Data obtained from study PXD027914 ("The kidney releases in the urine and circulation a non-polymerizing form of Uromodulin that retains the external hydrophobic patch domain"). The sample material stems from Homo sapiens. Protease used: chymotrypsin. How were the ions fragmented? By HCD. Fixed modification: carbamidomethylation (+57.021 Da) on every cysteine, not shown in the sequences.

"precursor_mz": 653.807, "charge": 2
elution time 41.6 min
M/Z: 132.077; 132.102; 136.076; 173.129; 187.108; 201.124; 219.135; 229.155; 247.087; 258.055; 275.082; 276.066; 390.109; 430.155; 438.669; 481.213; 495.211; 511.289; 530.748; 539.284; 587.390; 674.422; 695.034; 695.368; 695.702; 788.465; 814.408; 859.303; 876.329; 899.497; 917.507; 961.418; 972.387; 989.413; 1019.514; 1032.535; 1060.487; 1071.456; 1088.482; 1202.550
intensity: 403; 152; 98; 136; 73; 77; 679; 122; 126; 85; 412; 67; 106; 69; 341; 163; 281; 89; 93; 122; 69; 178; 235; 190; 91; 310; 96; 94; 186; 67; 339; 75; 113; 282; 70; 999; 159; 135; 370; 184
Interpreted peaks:
- y1, 132.102
- internal VS, 187.108
- y2-H2O, 201.124
- y2, 219.135
- a2, 247.087
- b2-NH3, 258.055
- b2, 275.082
- internal CD, 276.066
- b3, 390.109
- b7-NH3(2+), 430.155
- b7(2+), 438.669
- b8(2+), 495.211
- y5, 587.390
- y6, 674.422
- y7, 788.465
- b7-NH3, 859.303
- b7, 876.329
- y8-H2O, 899.497
- y8, 917.507
- a8, 961.418
- b8-NH3, 972.387
- b8, 989.413
- y9, 1032.535
- a9, 1060.487
- b9-NH3, 1071.456
- b9, 1088.482
Best hit: NCDENSRLVSL
Estimated confidence: very high, 99%
Modifications: only the fixed ones; Chemical formula: C51H87N17O21S; Cleavages seen: 9 of 10; Taxon: Homo sapiens; Order not shown by the fragments: N1-C2